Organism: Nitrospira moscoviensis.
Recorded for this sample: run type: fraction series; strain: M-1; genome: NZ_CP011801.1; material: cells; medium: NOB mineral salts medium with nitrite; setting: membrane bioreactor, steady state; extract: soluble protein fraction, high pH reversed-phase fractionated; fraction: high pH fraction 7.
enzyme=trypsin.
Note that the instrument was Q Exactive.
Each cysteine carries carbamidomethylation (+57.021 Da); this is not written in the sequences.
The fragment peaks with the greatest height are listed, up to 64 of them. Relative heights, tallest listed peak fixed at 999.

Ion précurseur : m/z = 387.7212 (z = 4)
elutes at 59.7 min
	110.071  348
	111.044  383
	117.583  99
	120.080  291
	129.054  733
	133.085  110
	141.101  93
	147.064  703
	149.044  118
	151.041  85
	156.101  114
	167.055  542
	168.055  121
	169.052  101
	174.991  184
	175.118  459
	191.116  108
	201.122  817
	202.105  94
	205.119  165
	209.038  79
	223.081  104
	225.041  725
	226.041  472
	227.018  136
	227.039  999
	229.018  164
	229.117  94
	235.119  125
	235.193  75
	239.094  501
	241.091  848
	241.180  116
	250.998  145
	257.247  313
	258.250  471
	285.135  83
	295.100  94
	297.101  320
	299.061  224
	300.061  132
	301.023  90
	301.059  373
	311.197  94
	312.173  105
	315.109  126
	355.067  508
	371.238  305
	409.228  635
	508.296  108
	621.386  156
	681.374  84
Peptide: DIVFHTTLLVPHR
Posterior probability: 99%
Other contenders: n/a
Mods: none | Backbone bonds with an ion: 6 of 12 | Observed mass: 1546.856 Da | Order not shown by the fragments: D1-I2, V3-L8
What each peak is:
	110.071  348 "imm. H"
	111.044  383 "unknown"
	117.583  99 "unknown"
	120.080  291 "imm. F"
	129.054  733 "unknown"
	133.085  110 "unknown"
	141.101  93 "unknown"
	147.064  703 "unknown"
	149.044  118 "unknown"
	151.041  85 "unknown"
	156.101  114 "unknown"
	167.055  542 "unknown"
	168.055  121 "unknown"
	169.052  101 "unknown"
	174.991  184 "unknown"
	175.118  459 "y1+"
	191.116  108 "unknown"
	201.122  817 "a2+"
	202.105  94 "unknown"
	205.119  165 "y3++"
	209.038  79 "unknown"
	223.081  104 "unknown"
	225.041  725 "unknown"
	226.041  472 "unknown"
	227.018  136 "unknown"
	227.039  999 "unknown"
	229.018  164 "unknown"
	229.117  94 "b2+"
	235.119  125 "unknown"
	235.193  75 "unknown"
	239.094  501 "unknown"
	241.091  848 "unknown"
	241.180  116 "unknown"
	250.998  145 "unknown"
	257.247  313 "unknown"
	258.250  471 "unknown"
	285.135  83 "unknown"
	295.100  94 "unknown"
	297.101  320 "unknown"
	299.061  224 "unknown"
	300.061  132 "unknown"
	301.023  90 "unknown"
	301.059  373 "unknown"
	311.197  94 "y5++"
	312.173  105 "y2+"
	315.109  126 "unknown"
	355.067  508 "unknown"
	371.238  305 "unknown"
	409.228  635 "y3+"
	508.296  108 "y4+"
	621.386  156 "y5+"
	681.374  84 "unknown"